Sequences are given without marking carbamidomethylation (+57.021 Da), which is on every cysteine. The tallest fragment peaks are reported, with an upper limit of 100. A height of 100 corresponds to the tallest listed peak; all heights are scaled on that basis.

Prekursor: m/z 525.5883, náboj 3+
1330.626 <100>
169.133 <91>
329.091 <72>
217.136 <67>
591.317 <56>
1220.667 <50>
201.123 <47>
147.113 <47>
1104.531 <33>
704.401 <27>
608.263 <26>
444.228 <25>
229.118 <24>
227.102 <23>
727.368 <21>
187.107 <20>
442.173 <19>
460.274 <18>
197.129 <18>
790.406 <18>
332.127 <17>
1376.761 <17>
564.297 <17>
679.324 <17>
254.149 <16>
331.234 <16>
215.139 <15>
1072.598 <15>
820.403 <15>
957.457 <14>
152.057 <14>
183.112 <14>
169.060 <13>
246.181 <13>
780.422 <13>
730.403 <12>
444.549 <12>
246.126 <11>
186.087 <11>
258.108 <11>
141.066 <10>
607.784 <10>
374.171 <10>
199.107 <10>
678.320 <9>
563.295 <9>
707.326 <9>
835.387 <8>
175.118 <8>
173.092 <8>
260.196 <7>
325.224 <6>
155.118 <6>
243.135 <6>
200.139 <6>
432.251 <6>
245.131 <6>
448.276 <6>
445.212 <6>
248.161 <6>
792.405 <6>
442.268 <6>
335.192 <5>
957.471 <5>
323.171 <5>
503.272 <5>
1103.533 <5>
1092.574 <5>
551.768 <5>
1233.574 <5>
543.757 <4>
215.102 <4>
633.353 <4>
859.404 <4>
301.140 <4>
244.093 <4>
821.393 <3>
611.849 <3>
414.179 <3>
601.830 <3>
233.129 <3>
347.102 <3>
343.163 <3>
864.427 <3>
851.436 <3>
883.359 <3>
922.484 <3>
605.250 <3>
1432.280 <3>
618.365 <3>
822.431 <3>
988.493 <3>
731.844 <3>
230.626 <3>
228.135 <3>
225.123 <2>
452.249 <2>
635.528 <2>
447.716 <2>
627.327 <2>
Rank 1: IMPEFHDQELSTK
Reliability: 0.99
Also possible: n/a
Chemical formula: C69H107N17O23S
Calculated monoisotopic mass: 1573.7446 Da
Intensity explained: 23%
Backbone bonds with an ion: 9 of 12
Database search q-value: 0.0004
From protein: Mediator of RNA polymerase II transcription subunit 13 (let-19, Q93442)
Position in protein: 2627-2639
Organism: Caenorhabditis elegans
Residues the ladder does not order: I1-M2, D7-E9
Peak assignments: y11 = 1330.626; a2 = 217.136; y1 = 147.113; y9 = 1104.531; y7 = 820.403; y8 = 957.457; int. PEF = 374.171; b2 = 245.131; y4 = 448.276; y2 = 248.161; y3 = 335.192; y10 = 1233.574; int. EFH = 414.179

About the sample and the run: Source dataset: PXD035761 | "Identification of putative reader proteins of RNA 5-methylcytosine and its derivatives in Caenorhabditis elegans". The biological material was derived from Caenorhabditis elegans. The digest was prepared with trypsin. Run on Q Exactive. Fragment peaks have been charge-reduced to 1+ wherever their charge could be determined.